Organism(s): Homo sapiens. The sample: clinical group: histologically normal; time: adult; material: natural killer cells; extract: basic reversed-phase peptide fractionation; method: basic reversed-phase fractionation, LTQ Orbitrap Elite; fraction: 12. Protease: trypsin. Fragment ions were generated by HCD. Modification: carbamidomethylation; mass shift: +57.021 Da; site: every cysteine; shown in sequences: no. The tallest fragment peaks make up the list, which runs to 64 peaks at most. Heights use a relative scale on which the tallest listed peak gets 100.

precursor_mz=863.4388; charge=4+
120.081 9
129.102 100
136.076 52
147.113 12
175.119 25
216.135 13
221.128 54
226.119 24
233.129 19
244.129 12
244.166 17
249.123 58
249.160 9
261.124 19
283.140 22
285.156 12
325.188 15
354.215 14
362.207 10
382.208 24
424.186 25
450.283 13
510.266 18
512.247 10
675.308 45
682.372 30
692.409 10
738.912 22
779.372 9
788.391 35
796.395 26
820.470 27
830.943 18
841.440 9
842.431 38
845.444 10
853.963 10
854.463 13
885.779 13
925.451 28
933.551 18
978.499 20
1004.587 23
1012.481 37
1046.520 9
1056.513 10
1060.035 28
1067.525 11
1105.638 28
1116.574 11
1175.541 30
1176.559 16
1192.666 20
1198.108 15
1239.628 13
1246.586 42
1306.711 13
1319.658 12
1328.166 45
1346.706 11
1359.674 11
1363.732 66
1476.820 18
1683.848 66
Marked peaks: {"136.076": "imm(Y)", "175.119": "y1+", "216.135": "internal SK", "226.119": "internal QP", "233.129": "internal PY-CO", "261.124": "internal PY", "283.140": "internal PAN", "285.156": "internal ANV", "325.188": "internal VQP", "382.208": "internal PANV", "424.186": "internal PYY", "510.266": "internal PANVQ", "512.247": "y4+", "675.308": "y5+", "779.372": "b7-NH3+", "788.391": "y6+", "796.395": "b7+", "842.431": "y14++", "885.779": "y22+++", "925.451": "y7+", "978.499": "y17++", "1012.481": "y8+", "1046.520": "b18++", "1056.513": "b9+", "1060.035": "y18++", "1116.574": "y19++", "1175.541": "y9+", "1198.108": "y20++", "1246.586": "y10+", "1319.658": "y22-NH3++", "1328.166": "y22++", "1359.674": "y11+", "1683.848": "y14+"}
Ranking:
1. [Carbamyl]-DKPANVQPYYLYGSKPLNIAYSHIYSSYR	firm
Calculated monoisotopic mass: 3449.7044 Da; Precursor error: +6.3 ppm; Intensity explained: 54%; Bond coverage: 15 of 28; Protein: Cytoplasmic FMR1-interacting protein 2 (CYFIP2, Q96F07); Species: Homo sapiens; Order not fixed by the main ion series: D1-Q7, P8-Y9, G13-K15, P16-N18, S26-Y28
Likely co-fragmented peptide: TFIGNSTAIQELFKR, 2+, precursor 862.97. Ions: b2+ 249.123, b3+ 362.207, y3+ 450.283, y5+ 692.409, y6+ 820.470, y7+ 933.551, y8+ 1004.587, y9+ 1105.638, y10+ 1192.666, y11+ 1306.711, y12+ 1363.732, y13+ 1476.820